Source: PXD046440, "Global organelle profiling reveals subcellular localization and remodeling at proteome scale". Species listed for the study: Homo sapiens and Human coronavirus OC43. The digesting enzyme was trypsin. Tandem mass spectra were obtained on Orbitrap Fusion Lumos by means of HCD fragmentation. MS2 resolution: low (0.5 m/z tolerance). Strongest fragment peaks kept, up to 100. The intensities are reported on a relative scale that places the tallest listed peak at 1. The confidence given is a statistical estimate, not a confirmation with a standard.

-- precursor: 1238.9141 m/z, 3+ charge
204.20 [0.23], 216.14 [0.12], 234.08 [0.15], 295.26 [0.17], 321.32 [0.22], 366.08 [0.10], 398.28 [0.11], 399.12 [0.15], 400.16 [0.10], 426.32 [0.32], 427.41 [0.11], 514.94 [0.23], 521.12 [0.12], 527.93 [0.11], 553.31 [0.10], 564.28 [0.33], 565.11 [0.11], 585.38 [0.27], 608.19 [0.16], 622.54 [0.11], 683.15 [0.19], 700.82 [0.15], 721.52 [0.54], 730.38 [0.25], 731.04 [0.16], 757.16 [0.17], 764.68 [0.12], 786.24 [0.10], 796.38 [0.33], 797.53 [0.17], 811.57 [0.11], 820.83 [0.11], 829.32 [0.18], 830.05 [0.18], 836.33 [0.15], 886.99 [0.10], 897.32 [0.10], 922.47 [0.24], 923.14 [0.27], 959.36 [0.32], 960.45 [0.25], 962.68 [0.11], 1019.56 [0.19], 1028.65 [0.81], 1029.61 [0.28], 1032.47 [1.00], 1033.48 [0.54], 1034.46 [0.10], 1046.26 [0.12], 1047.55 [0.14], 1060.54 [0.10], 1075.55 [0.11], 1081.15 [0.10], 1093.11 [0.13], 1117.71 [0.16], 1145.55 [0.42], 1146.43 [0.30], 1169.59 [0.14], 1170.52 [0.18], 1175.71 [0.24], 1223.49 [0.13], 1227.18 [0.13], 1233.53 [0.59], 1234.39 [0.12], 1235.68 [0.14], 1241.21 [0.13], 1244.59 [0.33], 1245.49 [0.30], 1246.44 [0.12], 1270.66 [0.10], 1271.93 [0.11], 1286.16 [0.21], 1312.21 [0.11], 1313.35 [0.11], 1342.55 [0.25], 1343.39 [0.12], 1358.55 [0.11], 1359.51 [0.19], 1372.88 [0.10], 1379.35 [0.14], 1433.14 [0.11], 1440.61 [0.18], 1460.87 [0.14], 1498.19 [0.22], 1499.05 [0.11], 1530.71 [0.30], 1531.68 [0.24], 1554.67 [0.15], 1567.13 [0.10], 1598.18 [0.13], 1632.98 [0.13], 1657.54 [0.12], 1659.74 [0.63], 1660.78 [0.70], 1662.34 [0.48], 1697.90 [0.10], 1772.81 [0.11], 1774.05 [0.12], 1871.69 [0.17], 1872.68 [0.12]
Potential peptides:
* RN[Ammonia-loss]GDGSLLYSVVNTAEPDADEEETHPVDLSSLSSK (moderate)
Ion assignments:
y2-18	216.14
y2	234.08
b4	426.32
b4 M+1	427.41
y5	521.12
y11^2+	585.38
y6	608.19
b7	683.15
y7	721.52
b14^2+	730.38
b8	796.38
b8 M+1	797.53
y8	836.33
y16^2+	886.99
y17^2+	922.47
b9	959.36
y19-18^2+	1019.56
y19^2+	1028.65
y10	1032.47
y10 M+1	1033.48
y20^2+	1093.11
b11	1145.55
b11 M+1	1146.43
y11	1169.59
b23^2+	1223.49
y23-18^2+	1227.18
b12	1244.59
b12 M+1	1245.49
y12	1270.66
b25^2+	1342.55
b13	1358.55
b27^2+	1440.61
b15	1530.71
b15 M+1	1531.68
b29^2+	1554.67
b30^2+	1598.18
b16	1659.74
b16 M+1	1660.78
b32^2+	1697.90
y16	1772.81